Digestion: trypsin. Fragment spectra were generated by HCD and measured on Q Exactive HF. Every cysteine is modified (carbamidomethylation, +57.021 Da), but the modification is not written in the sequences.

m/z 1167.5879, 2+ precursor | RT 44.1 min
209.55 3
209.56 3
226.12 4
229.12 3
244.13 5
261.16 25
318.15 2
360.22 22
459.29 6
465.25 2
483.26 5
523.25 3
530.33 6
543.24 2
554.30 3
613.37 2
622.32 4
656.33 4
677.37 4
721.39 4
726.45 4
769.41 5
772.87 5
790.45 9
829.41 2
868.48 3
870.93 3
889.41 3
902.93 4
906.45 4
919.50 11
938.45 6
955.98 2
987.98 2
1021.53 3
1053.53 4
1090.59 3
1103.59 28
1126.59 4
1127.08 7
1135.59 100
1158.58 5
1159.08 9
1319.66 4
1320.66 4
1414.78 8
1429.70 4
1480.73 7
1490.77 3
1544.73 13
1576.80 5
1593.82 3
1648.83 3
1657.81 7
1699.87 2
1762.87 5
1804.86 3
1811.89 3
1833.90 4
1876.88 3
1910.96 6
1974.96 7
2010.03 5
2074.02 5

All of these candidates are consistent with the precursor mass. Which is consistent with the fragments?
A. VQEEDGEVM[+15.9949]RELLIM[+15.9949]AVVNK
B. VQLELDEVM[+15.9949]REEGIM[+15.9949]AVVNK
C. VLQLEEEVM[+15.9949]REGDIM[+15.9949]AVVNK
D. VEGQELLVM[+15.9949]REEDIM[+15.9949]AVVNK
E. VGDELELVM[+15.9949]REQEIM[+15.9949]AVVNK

Pick D, VEGQELLVM[+15.9949]REEDIM[+15.9949]AVVNK.

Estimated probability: 0.99
Annotation: {"229.12": "b_2+", "244.13": "y_2-NH3+", "261.16": "y_2+", "318.15": "internal M[+15.9949]AV", "360.22": "y_3+", "459.29": "y_4+", "530.33": "y_5+", "543.24": "b_5+", "613.37": "y_6-CH4SO+", "656.33": "b_6+", "677.37": "y_6+", "726.45": "y_7-CH4SO+", "769.41": "b_7+", "772.87": "b_13++", "790.45": "y_7+", "829.41": "b_14++", "868.48": "b_8+", "902.93": "b_15++", "938.45": "b_16++", "987.98": "b_17++", "1021.53": "y_18-CH4SO++", "1053.53": "y_18++", "1135.59": "prec-CH4SO++", "1158.58": "prec-H2O++", "1159.08": "prec-NH3++", "1319.66": "y_11+", "1320.66": "y_11+ 13C", "1429.70": "b_12+", "1480.73": "b_13-CH4SO+", "1544.73": "b_13+", "1593.82": "b_14-CH4SO+", "1657.81": "b_14+", "1804.86": "b_15+", "1811.89": "b_16-CH4SO+", "1910.96": "b_17-CH4SO+", "1974.96": "b_17+", "2010.03": "b_18-CH4SO+", "2074.02": "b_18+"}